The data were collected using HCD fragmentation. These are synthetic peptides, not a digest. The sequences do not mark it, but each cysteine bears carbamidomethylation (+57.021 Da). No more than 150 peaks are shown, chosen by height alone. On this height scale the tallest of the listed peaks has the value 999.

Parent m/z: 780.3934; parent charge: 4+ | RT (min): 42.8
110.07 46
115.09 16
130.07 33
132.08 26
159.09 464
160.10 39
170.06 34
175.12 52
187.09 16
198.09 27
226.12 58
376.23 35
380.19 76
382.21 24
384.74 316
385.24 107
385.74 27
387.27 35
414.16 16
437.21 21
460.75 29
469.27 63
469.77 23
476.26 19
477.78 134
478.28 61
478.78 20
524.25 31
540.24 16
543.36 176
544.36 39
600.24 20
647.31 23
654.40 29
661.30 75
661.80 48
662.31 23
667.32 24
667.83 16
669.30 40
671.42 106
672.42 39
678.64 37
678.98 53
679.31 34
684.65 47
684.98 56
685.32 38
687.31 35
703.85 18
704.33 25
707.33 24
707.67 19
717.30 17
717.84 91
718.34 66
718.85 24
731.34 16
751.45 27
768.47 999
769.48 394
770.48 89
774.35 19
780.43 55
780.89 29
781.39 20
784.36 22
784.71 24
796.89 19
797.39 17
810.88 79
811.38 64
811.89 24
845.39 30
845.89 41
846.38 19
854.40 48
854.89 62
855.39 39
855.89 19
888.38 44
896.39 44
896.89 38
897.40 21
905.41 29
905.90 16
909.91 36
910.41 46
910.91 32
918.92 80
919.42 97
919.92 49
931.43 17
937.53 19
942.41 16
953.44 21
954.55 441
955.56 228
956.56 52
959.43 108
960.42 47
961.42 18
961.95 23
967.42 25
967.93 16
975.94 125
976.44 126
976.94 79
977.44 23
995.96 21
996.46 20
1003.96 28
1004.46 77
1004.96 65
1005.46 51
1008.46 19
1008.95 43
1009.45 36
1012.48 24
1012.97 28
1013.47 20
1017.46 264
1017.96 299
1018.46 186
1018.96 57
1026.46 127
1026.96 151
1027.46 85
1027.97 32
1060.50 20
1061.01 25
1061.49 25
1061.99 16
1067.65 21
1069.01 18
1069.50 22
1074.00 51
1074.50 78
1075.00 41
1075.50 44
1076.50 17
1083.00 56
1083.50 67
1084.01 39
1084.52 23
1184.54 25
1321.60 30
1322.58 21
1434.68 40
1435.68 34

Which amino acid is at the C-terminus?
Arginine (R).

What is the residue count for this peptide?
27 residues.

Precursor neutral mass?
Subtract 1.00728 from the m/z and multiply the result by 4: 3117.544 Da.

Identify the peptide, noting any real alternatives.
LEHGSYSNAPQHIWSENTIWPQGVLVR (99%)

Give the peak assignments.
immonium H at 110.07, immonium W at 159.09, immonium W isotope at 160.10, y1 at 175.12, int. PQ at 226.12, y7-NH3++ at 376.23, b3 at 380.19, int. PQGV at 382.21, y7++ at 384.74, y7++ isotope at 385.24, y7++ 2nd isotope at 385.74, y3 at 387.27, b4 at 437.21, y8-NH3++ at 469.27, y8-NH3++ isotope at 469.77, int. PQHI at 476.26, y8++ at 477.78, y8++ isotope at 478.28, y8++ 2nd isotope at 478.78, b5 at 524.25, y5 at 543.36, y5 isotope at 544.36, y6-NH3 at 654.40, b12++ at 661.30, b12++ isotope at 661.80, b6-H2O at 669.30, y6 at 671.42, y6 isotope at 672.42, b18+++ at 684.65, b18+++ isotope at 684.98, b18+++ 2nd isotope at 685.32, b6 at 687.31, b13++ at 717.84, b13++ isotope at 718.34, b13++ 2nd isotope at 718.85, y7-NH3 at 751.45, y7 at 768.47, y7 isotope at 769.48, y7 2nd isotope at 770.48, b7 at 774.35, b20+++ at 784.36, b14++ at 810.88, b14++ isotope at 811.38, b14++ 2nd isotope at 811.89, b15-H2O++ at 845.39, b15-NH3++ at 845.89, b15++ at 854.40, b15++ isotope at 854.89, b15++ 2nd isotope at 855.39, b15++ 3rd isotope at 855.89, b8 at 888.38, b16-H2O++ at 909.91, b16-NH3++ at 910.41, b16-NH3++ isotope at 910.91, b16++ at 918.92, b16++ isotope at 919.42, b16++ 2nd isotope at 919.92, a9 at 931.43, y8-NH3 at 937.53, y8 at 954.55, y8 isotope at 955.56, y8 2nd isotope at 956.56, b9 at 959.43, b9 isotope at 960.42, b9 2nd isotope at 961.42, b17-NH3++ at 967.42, b17-NH3++ isotope at 967.93, b17++ at 975.94, b17++ isotope at 976.44, b17++ 2nd isotope at 976.94, b17++ 3rd isotope at 977.44, b18-H2O++ at 1017.46, b18-H2O++ isotope at 1017.96, b18-H2O++ 2nd isotope at 1018.46, b18-H2O++ 3rd isotope at 1018.96, b18++ at 1026.46, b18++ isotope at 1026.96, b18++ 2nd isotope at 1027.46, b18++ 3rd isotope at 1027.97, y9 at 1067.65, b19-H2O++ at 1074.00, b19-H2O++ isotope at 1074.50, b19-H2O++ 2nd isotope at 1075.00, b19-H2O++ 3rd isotope at 1075.50, b19++ at 1083.00, b19++ isotope at 1083.50, b19++ 2nd isotope at 1084.01, b19++ 3rd isotope at 1084.52, b11 at 1184.54, b12 at 1321.60, b13 at 1434.68, b13 isotope at 1435.68

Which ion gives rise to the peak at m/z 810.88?
m/z 810.88 represents b14++, namely the first 14 residues (LEHGSYSNAPQHIW), charge 2+.

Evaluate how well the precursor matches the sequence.
Theory gives m/z 780.3928; the error is then +0.8 ppm.